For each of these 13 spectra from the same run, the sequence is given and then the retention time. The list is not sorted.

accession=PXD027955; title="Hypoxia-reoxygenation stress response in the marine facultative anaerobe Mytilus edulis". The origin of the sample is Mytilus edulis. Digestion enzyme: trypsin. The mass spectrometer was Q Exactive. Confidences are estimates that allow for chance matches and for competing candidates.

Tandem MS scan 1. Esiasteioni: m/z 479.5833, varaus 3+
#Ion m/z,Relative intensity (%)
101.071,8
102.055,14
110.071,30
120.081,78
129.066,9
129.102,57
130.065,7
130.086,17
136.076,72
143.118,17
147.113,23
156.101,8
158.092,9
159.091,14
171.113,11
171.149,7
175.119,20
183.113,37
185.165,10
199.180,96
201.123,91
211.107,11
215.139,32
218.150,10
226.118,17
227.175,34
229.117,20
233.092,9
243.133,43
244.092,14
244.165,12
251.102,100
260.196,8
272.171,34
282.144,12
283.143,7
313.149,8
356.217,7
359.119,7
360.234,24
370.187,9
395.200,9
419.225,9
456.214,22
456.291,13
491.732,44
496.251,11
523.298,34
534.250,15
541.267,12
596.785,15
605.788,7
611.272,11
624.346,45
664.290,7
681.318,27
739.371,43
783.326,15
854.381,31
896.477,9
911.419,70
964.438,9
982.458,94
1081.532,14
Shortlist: {"ILEVAGDDTYGRK": "99%"}
Matched peaks: AG-CO internal 101.071 | E immonium 102.055 | AG internal 129.066 | y1-H2O 129.102 | y1-NH3 130.086 | Y immonium 136.076 | VA-CO internal 143.118 | y1 147.113 | VA internal 171.113 | a2 199.180 | EV-CO internal 201.123 | EV-H2O internal 211.107 | LE-CO internal 215.139 | b2 227.175 | EV internal 229.117 | LE internal 243.133 | AGD internal 244.092 | b3 356.217 | AGDD internal 359.119 | y3 360.234 | y6^2+ 370.187 | y8^2+ 456.214 | y9^2+ 491.732 | y4 523.298 | y10^2+ 541.267 | y11-H2O^2+ 596.785 | y11^2+ 605.788 | y5 624.346 | y6 739.371 | y8 911.419 | y9-H2O 964.438 | y9 982.458 | y10 1081.532
Eluted at 54.6 min

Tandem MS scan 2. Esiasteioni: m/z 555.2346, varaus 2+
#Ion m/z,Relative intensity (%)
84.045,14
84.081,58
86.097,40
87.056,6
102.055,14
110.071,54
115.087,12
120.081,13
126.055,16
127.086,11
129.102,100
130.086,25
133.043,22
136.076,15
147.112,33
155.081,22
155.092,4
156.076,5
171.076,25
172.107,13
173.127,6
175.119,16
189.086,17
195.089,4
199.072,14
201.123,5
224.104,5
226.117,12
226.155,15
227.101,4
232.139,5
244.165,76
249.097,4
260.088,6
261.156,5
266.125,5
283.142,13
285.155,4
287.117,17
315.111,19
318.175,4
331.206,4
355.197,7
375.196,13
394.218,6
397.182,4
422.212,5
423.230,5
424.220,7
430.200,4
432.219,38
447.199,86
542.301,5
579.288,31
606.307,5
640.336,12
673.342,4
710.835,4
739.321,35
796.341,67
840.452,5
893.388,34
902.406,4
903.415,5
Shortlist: {"ESPGC(cam)FGGGNK": "90%"}
Matched peaks: E-H2O immonium 84.045 | K-NH3 immonium 84.081 | N immonium 87.056 | a1 102.055 | F immonium 120.081 | y1-H2O 129.102 | y1-NH3 130.086 | C(cam) immonium 133.043 | y1 147.112 | a2 189.086 | b2-H2O 199.072 | y2 261.156 | PGC(cam) internal 315.111 | y3 318.175 | y4 375.196 | y5 432.219 | y9^2+ 447.199 | y6 579.288 | y7 739.321 | y8 796.341 | y9 893.388
Eluted at 25.7 min

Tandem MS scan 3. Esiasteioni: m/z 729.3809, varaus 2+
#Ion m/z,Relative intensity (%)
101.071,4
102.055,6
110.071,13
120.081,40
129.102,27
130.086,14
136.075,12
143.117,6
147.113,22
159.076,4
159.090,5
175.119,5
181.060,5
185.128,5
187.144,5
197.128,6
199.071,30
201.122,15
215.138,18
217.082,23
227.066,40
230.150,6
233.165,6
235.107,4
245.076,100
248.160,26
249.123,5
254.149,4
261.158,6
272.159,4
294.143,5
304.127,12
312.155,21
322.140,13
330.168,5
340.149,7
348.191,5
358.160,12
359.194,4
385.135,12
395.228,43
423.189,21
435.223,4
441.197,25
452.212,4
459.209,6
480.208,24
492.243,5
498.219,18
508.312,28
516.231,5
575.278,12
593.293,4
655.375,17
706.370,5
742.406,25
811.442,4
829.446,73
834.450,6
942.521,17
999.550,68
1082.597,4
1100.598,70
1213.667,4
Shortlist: {"EDITGISSFIFTK": "99%"}
Matched peaks: a1 102.055 | F immonium 120.081 | y1-H2O 129.102 | y1-NH3 130.086 | y1 147.113 | TG internal 159.076 | IT-CO internal 187.144 | IT-H2O internal 197.128 | IS internal 201.122 | IT internal 215.138 | a2 217.082 | b2-H2O 227.066 | y2-H2O 230.150 | FI-CO internal 233.165 | SF internal 235.107 | b2 245.076 | y2 248.160 | FT internal 249.123 | ITG-H2O internal 254.149 | FI internal 261.158 | ITG internal 272.159 | SSF-H2O internal 304.127 | SSF internal 322.140 | a3 330.168 | b3-H2O 340.149 | SFI internal 348.191 | b3 358.160 | TGIS internal 359.194 | y3 395.228 | ISSF internal 435.223 | b4-H2O 441.197 | b4 459.209 | b5-H2O 498.219 | y4 508.312 | b5 516.231 | y5 655.375 | y6 742.406 | y7-H2O 811.442 | y7 829.446 | y8 942.521 | y9 999.550 | y10-H2O 1082.597 | y10 1100.598 | y11 1213.667
Eluted at 137.3 min

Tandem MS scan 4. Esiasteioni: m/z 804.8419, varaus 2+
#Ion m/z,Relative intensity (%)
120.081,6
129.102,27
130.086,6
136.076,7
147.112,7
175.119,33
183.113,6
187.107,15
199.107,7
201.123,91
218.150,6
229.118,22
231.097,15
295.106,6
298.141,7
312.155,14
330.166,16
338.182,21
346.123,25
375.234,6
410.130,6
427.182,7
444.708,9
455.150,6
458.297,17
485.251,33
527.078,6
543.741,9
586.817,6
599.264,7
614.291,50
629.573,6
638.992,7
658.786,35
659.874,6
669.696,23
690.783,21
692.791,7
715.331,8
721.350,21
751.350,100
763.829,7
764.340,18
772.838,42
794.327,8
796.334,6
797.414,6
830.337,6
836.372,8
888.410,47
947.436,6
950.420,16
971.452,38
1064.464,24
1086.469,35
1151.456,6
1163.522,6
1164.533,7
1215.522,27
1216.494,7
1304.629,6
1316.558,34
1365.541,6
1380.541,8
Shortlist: {"DITEDM(ox)HHEFYR": "99%"}
Matched peaks: F immonium 120.081 | Y immonium 136.076 | y1 175.119 | a2 201.123 | b2 229.118 | TE internal 231.097 | b3-H2O 312.155 | b3 330.166 | y2 338.182 | TED internal 346.123 | y6^2+ 444.708 | y3 485.251 | y4 614.291 | y10-CH4SO^2+ 658.786 | y10^2+ 690.783 | y5 751.350 | precursor-CH4SO^2+ 772.838 | b7-CH4SO 794.327 | precursor-NH3^2+ 796.334 | y6 888.410 | y7-CH4SO 971.452 | y8-CH4SO 1086.469 | y9-CH4SO 1215.522 | y10-CH4SO 1316.558
Eluted at 52.3 min

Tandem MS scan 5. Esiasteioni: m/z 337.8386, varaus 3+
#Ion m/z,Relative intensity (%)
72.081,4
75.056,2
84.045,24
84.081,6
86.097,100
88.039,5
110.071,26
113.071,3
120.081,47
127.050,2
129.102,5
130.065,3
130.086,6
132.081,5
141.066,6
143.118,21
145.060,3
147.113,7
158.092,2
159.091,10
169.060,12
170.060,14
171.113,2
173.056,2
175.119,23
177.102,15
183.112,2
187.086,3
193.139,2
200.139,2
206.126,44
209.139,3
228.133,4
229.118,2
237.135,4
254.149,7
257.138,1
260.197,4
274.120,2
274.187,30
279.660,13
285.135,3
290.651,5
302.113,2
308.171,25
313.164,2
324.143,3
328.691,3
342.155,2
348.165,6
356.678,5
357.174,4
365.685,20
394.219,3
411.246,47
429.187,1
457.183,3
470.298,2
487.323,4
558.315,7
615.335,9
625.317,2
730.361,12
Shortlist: {"(ac)-AAPM(ox)ATHVR": "90%"}
Matched peaks: V immonium 72.081 | H immonium 110.071 | y1-NH3 158.092 | y1 175.119 | y3^2+ 206.126 | a3 254.149 | y2 274.187 | y6-H2O^2+ 356.678 | y6-NH3^2+ 357.174 | y6^2+ 365.685 | y3-NH3 394.219 | y3 411.246 | M(ox)ATH internal 457.183 | y6 730.361
Eluted at 60.6 min

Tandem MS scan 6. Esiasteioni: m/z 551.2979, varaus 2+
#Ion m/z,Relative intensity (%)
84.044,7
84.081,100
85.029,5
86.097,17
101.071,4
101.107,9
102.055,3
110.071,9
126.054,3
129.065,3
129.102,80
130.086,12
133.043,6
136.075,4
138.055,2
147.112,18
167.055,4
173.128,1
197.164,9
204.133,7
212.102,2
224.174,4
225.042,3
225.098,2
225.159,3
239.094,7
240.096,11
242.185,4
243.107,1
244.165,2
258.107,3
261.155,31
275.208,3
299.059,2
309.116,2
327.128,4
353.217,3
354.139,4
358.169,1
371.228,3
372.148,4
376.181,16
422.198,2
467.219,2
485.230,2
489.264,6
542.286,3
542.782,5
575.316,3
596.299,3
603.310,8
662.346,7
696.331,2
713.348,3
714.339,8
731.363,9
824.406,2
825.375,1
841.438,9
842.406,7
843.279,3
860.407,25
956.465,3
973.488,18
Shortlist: {"KLEQNIDGGK": "99%"}
Matched peaks: E-H2O immonium 84.044 | K-NH3 immonium 84.081 | L/I immonium 86.097 | Q immonium 101.071 | a1 101.107 | E immonium 102.055 | y1-H2O 129.102 | y1-NH3 130.086 | y1 147.112 | y2 204.133 | b2-H2O 224.174 | b2-NH3 225.159 | EQ-H2O internal 240.096 | b2 242.185 | QN internal 243.107 | EQ internal 258.107 | y3 261.155 | b3-H2O 353.217 | EQN-H2O internal 354.139 | y4-H2O 358.169 | b3 371.228 | EQN internal 372.148 | y4 376.181 | y8-NH3^2+ 422.198 | LEQN internal 485.230 | y5 489.264 | precursor-H2O^2+ 542.286 | precursor-NH3^2+ 542.782 | b5-NH3 596.299 | y6 603.310 | y7-H2O 713.348 | y7-NH3 714.339 | y7 731.363 | b7-NH3 824.406 | b7 841.438 | y8 860.407 | y9-NH3 956.465 | y9 973.488
Eluted at 17.1 min

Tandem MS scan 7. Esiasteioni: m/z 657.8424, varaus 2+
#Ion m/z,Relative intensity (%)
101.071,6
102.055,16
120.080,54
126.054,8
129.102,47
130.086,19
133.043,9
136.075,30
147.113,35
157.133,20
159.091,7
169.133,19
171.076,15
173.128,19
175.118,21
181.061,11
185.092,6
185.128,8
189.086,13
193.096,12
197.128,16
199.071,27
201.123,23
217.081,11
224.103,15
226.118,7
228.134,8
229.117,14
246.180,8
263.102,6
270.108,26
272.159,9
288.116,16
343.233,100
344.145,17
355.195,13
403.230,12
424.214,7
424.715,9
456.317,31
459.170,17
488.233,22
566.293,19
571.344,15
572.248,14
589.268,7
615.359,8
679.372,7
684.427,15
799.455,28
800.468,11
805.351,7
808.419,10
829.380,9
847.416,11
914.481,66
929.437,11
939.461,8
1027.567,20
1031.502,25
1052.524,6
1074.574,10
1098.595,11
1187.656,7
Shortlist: {"ESALDDLDLPVK": "99%"}
Matched peaks: a1 102.055 | y1-H2O 129.102 | y1-NH3 130.086 | y1 147.113 | AL-CO internal 157.133 | PV-CO internal 169.133 | AL internal 185.128 | a2 189.086 | PV internal 197.128 | b2-H2O 199.071 | LD-CO internal 201.123 | b2 217.081 | LD internal 229.117 | y2 246.180 | b3-H2O 270.108 | SAL internal 272.159 | b3 288.116 | y3 343.233 | LDD internal 344.145 | y4 456.317 | DDLD internal 459.170 | y5 571.344 | y6 684.427 | y7 799.455 | y8 914.481 | y9 1027.567 | y10 1098.595
Eluted at 110.2 min

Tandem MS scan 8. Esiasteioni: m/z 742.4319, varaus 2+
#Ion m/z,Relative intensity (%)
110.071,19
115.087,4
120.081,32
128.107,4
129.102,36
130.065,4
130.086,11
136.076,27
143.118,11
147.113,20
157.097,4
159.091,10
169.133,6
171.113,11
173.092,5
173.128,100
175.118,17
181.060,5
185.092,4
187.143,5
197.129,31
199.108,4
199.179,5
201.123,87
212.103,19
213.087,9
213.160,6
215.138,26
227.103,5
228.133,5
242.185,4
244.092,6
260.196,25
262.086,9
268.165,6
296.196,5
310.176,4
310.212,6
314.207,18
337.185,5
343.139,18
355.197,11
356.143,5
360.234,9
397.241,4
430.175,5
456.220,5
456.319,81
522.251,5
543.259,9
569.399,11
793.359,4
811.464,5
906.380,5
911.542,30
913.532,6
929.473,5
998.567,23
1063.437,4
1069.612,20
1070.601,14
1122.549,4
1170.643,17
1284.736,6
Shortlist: {"TVLTASPNMLPVIK": "99%"}
Matched peaks: y1-H2O 129.102 | y1-NH3 130.086 | y1 147.113 | SP-CO internal 157.097 | PV-CO internal 169.133 | TA internal 173.092 | a2 173.128 | SP internal 185.092 | LT-CO internal 187.143 | PV internal 197.129 | b2 201.123 | PN internal 212.103 | VL internal 213.160 | LT internal 215.138 | y2-H2O 242.185 | y2 260.196 | b3-H2O 296.196 | LPV internal 310.212 | b3 314.207 | b4-H2O 397.241 | SPNM internal 430.175 | y4 456.319 | y5 569.399 | y8 911.542 | y9 998.567 | y10 1069.612 | y11 1170.643
Eluted at 95.4 min

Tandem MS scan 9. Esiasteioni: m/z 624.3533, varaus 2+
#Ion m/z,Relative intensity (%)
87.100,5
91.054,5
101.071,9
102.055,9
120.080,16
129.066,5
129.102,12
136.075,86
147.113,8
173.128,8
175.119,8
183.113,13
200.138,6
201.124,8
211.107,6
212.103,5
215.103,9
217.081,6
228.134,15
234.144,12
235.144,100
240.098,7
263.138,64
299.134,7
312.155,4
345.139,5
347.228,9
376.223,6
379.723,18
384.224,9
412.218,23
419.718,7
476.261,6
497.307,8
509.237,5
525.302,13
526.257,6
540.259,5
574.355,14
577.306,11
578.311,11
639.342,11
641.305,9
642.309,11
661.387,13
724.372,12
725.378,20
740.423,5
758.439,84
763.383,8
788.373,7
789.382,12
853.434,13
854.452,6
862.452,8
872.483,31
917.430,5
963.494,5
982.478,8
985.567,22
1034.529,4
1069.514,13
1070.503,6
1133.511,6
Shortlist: {"YVINPSGGLISK": "99%"}
Matched peaks: y1-H2O 129.102 | Y immonium 136.075 | y1 147.113 | IS-CO internal 173.128 | IS-H2O internal 183.113 | IN-CO internal 200.138 | IS internal 201.124 | NP internal 212.103 | IN internal 228.134 | y2 234.144 | a2 235.144 | b2 263.138 | NPS internal 299.134 | y3 347.228 | b3 376.223 | y8^2+ 379.723 | INPS internal 412.218 | PSGGLI internal 525.302 | y6 574.355 | y7 661.387 | y8-H2O 740.423 | y8 758.439 | y9 872.483 | y10 985.567
Eluted at 75.8 min

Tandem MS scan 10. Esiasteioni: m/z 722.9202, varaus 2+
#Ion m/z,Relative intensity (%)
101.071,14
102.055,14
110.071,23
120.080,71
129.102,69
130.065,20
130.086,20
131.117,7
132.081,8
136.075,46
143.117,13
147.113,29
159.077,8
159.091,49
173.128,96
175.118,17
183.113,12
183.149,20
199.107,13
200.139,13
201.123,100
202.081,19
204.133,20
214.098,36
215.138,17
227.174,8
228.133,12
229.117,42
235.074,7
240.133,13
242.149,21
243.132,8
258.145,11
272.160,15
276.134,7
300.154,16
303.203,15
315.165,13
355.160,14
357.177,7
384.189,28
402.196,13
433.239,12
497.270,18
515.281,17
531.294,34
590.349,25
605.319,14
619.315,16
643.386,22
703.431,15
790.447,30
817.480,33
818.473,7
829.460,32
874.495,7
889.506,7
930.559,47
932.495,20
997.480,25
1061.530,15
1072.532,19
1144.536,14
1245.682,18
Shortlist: {"LSGGSIINLSSIVGK": "99%"}
Matched peaks: y1-H2O 129.102 | y1-NH3 130.086 | y1 147.113 | a2 173.128 | b2-H2O 183.113 | b2 201.123 | SGG internal 202.081 | y2 204.133 | b3-H2O 240.133 | b3 258.145 | y3 303.203 | b4 315.165 | b5-H2O 384.189 | b5 402.196 | b6-H2O 497.270 | b6 515.281 | y6 590.349 | y7 703.431 | y8 817.480 | y9 930.559
Eluted at 108.8 min

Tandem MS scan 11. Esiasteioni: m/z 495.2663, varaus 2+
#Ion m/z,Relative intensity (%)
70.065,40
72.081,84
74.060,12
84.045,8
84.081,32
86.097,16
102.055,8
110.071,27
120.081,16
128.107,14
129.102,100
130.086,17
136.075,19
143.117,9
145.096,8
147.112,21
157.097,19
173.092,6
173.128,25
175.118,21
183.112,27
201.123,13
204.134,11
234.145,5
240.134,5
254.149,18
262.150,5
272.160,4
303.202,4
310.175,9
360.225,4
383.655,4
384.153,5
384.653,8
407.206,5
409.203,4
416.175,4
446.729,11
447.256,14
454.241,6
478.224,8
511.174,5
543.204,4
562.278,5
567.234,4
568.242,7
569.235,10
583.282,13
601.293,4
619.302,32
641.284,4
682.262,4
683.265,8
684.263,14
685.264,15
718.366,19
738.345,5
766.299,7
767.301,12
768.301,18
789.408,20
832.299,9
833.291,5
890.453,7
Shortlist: {"VTAVGDSGVGK": "99%"}
Matched peaks: V immonium 72.081 | T immonium 74.060 | K-NH3 immonium 84.081 | y1-H2O 129.102 | y1-NH3 130.086 | y1 147.112 | a2 173.128 | b2-H2O 183.112 | b2 201.123 | y2 204.134 | b3-H2O 254.149 | b3 272.160 | y3 303.202 | y4 360.225 | y5 447.256 | y6 562.278 | y7-H2O 601.293 | y7 619.302 | y8 718.366 | y9 789.408 | y10 890.453
Eluted at 24.6 min

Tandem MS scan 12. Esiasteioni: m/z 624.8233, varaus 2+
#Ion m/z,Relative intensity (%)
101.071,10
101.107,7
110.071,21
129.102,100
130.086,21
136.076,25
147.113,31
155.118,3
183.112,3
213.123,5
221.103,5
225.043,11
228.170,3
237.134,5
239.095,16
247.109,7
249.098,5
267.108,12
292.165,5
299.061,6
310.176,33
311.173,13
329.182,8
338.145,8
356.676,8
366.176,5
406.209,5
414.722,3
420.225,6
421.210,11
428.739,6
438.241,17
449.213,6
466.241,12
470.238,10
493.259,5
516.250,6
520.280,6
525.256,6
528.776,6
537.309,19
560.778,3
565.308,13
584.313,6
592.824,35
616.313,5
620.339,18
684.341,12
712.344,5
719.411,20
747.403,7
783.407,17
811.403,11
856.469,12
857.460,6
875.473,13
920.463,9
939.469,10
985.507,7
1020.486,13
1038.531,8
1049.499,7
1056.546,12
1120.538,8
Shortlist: {"KAEHVM(ox)VQYK": "99%"}
Matched peaks: Q immonium 101.071 | a1 101.107 | H immonium 110.071 | y1-H2O 129.102 | y1-NH3 130.086 | Y immonium 136.076 | y1 147.113 | b2-NH3 183.112 | HV internal 237.134 | VM(ox) internal 247.109 | EH-H2O internal 249.098 | EH internal 267.108 | y2-H2O 292.165 | y2 310.176 | b3-H2O 311.173 | b3 329.182 | AEH internal 338.145 | b6^2+ 356.676 | EHV internal 366.176 | b7^2+ 406.209 | y3-H2O 420.225 | y3-NH3 421.210 | b4-NH3 449.213 | b4 466.241 | b8^2+ 470.238 | y8-CH4SO^2+ 493.259 | y8-H2O^2+ 516.250 | y4-NH3 520.280 | y8^2+ 525.256 | y9-CH4SO^2+ 528.776 | a5 537.309 | y9^2+ 560.778 | b5 565.308 | precursor-CH4SO^2+ 592.824 | precursor-NH3^2+ 616.313 | y5-CH4SO 620.339 | y5 684.341 | b6 712.344 | y6-CH4SO 719.411 | y6 783.407 | y7-CH4SO 856.469 | b8-CH4SO 875.473 | y7 920.463 | b8 939.469 | y8-CH4SO 985.507 | b9-CH4SO 1038.531 | y8 1049.499 | y9-CH4SO 1056.546 | y9 1120.538
Eluted at 12.3 min

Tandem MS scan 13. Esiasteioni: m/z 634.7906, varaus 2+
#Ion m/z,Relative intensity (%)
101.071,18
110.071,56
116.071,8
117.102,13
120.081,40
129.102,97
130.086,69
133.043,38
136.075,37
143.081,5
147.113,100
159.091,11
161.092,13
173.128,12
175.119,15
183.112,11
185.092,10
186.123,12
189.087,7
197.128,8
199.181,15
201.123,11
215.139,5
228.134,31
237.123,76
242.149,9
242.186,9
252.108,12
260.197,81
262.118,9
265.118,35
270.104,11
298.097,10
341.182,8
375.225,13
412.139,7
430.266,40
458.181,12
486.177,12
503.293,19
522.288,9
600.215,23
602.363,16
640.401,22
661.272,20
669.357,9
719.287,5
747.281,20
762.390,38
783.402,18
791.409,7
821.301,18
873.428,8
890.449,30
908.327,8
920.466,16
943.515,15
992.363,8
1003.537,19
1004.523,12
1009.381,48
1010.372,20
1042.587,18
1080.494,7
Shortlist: {"TSC(cam)HNFFDIK": "99%"}
Matched peaks: H immonium 110.071 | F immonium 120.081 | y1-H2O 129.102 | y1-NH3 130.086 | C(cam) immonium 133.043 | y1 147.113 | a2 161.092 | b2 189.087 | y2-H2O 242.186 | y2 260.197 | y3 375.225 | C(cam)HN internal 412.139 | a4 458.181 | b4 486.177 | y4 522.288 | b5 600.215 | y5 669.357 | a6 719.287 | b6 747.281 | y6 783.402 | y7 920.466 | b8-NH3 992.363 | b8 1009.381 | y8 1080.494
Eluted at 65.4 min